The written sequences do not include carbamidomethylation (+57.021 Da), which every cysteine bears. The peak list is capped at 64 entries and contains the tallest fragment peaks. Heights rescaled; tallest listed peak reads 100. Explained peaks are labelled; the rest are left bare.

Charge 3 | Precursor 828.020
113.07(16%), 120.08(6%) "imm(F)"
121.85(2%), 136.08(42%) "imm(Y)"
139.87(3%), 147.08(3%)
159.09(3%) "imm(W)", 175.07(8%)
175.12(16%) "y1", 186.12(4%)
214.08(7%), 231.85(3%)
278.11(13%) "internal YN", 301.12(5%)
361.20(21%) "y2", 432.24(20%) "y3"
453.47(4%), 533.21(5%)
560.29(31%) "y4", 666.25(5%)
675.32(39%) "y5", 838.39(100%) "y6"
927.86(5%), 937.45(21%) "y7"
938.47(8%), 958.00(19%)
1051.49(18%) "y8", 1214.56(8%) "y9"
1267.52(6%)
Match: [Carbamyl]-M[Oxidation]DSGFAGGEDEIYNVYDQAWR (confidence 90%)
PTMs: carbamylation on the N-terminus and oxidation on M1 | Calculated mass: 2481.0179 Da | Bond coverage: 9 of 20 | From protein: SNW domain-containing protein 1 (SNW1, Q13573) | Location: 418-438 | Protein's organism: Homo sapiens | Observed mass: 2481.038 Da

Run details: Source species: Homo sapiens. Fragmentation by HCD.